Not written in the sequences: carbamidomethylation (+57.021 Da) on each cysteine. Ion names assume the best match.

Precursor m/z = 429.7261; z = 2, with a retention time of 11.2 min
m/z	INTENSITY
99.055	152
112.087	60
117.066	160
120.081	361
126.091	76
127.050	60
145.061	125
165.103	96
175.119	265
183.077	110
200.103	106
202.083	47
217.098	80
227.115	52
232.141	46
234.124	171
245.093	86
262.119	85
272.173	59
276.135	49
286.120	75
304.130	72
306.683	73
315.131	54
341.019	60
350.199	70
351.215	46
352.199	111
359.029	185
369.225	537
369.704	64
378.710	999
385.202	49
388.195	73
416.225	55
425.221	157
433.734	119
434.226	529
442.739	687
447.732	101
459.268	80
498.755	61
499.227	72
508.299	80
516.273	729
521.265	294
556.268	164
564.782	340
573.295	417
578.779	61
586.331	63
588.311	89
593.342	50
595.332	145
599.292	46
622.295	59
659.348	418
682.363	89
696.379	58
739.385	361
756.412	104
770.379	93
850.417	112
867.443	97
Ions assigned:
| m/z | ion |
|---|---|
| 659.348 | y6 |
| 175.119 | y1 |
| 183.077 | b2-NH3 |
| 200.103 | b2 |
| 770.379 | y7-NH3 |
| 588.311 | y5 |
| 459.268 | y4 |
| 112.087 | imm. R-NH3 |
| 385.202 | y7-H2O++ |
| 232.141 | y2 |
Call: AQAENLGR
Confidence: high, 90%
Alternative assignments: n/a
Modifications: none
Calculated mass: 857.4355 Da
Precursor error: +2.5 ppm
Backbone bonds with an ion: 5 of 7
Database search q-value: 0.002
Neutral mass: 857.438 Da

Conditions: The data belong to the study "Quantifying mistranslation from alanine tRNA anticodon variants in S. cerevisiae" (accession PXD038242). The origin of the sample is Saccharomyces cerevisiae. Sample details: material: cells; medium: medium lacking leucine and uracil. Enzyme: trypsin. Acquisition details: instrument Orbitrap Eclipse, fragmentation HCD.